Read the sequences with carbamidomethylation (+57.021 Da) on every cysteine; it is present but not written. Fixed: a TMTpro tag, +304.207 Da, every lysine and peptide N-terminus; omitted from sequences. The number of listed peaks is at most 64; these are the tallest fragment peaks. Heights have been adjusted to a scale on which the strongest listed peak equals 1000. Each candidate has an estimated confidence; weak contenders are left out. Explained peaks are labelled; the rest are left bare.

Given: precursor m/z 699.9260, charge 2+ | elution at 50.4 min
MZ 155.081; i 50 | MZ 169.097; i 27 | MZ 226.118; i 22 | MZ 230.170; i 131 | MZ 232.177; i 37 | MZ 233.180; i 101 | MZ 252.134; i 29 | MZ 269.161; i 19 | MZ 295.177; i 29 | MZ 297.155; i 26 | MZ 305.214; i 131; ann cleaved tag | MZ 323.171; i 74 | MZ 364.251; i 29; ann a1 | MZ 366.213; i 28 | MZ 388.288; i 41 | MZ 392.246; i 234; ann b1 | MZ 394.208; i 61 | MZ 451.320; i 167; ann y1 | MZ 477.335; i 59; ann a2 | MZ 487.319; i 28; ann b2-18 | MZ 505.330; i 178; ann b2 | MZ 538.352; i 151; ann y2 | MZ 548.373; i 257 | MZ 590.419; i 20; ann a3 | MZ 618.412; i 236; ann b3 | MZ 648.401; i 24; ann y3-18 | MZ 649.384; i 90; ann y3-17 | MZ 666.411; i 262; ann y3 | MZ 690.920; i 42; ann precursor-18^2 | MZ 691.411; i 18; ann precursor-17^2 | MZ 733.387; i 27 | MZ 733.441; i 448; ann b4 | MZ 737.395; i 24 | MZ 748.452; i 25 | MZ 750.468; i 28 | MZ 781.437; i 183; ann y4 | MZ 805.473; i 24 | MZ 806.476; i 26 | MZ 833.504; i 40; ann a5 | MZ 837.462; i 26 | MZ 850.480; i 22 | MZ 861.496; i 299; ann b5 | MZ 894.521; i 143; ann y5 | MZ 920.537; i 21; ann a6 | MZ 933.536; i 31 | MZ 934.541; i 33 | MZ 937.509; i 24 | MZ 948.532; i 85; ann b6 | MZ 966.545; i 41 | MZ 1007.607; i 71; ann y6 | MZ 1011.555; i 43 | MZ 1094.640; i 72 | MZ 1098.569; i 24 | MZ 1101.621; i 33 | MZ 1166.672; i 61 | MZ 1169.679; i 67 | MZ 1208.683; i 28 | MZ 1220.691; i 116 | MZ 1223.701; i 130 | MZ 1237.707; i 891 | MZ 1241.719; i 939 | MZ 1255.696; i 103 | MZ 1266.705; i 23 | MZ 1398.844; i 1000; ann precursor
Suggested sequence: SILDQSK (prob. 99%)
Modified residues: only the fixed ones
Calculated monoisotopic mass: 1397.8375 Da
Error: -0.1 ppm
Intensity explained: 51%
Bond coverage: 6 of 6
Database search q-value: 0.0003
Organism: Rattus norvegicus
Precursor neutral mass: 1397.837 Da

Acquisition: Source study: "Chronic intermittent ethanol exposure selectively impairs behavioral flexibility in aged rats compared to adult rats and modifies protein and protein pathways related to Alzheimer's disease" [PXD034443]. The sample analysed here came from Rattus norvegicus. Experimental condition: material: hippocampus; time: aged (70 weeks old at start); tmt mix: ethanol gavage and water gavage rats; fraction: 8. Digested with trypsin. The data come from Q Exactive HF.